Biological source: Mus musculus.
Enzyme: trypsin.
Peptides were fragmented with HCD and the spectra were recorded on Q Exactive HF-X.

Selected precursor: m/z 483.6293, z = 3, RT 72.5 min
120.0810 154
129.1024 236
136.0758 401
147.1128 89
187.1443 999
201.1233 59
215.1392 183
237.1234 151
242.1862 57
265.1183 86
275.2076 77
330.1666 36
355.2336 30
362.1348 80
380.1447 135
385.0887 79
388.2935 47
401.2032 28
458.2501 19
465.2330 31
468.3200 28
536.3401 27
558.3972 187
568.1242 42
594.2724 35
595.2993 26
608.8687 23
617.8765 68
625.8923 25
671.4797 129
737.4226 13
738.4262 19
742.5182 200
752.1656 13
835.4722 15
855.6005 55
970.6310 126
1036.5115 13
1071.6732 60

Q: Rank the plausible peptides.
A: TLYTDIAIGLLKK
Probability correct: 0.99

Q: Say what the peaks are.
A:
147.1128  y1
275.2076  y2
388.2935  y3
558.3972  y5
671.4797  y6
742.5182  y7
855.6005  y8
970.6310  y9
1071.6732  y10
536.3401  y10^2
617.8765  y11^2
215.1392  b2
594.2724  b5
129.1024  y1-18
608.8687  y11-18^2
187.1443  a2
237.1234  internal YT-28
242.1862  internal LK
265.1183  internal YT
330.1666  internal TDI
355.2336  internal IAIG
362.1348  internal YTD-18
380.1447  internal YTD
401.2032  internal TDIA
136.0758  imm. Y

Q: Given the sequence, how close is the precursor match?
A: The theoretical value, m/z 483.6289, yields a relative error of +0.7 ppm.

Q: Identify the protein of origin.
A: Probable ATP-dependent RNA helicase DHX35 (Dhx35, A2ACQ1), residues 182 to 194.

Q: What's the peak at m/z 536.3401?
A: m/z: 536.3401 | Ion: y10^2 | Description: the last 10 residues (TDIAIGLLKK), charge 2+